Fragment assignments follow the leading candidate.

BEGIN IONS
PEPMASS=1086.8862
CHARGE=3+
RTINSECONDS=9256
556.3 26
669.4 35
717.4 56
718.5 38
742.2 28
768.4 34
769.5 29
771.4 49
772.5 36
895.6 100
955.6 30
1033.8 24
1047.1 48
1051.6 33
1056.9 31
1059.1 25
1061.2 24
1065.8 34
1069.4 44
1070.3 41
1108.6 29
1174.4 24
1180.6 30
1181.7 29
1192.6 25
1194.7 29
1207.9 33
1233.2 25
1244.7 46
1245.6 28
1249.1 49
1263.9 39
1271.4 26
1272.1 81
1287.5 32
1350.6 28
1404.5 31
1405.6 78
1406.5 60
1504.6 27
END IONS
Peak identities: no assignments
Match: no reliable match

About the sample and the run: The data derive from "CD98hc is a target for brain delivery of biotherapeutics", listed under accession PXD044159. Taxon: Homo sapiens. Digestion protease: trypsin. Run on Orbitrap Fusion, fragmented with CID. Expect fragment mass errors of up to 0.5 m/z.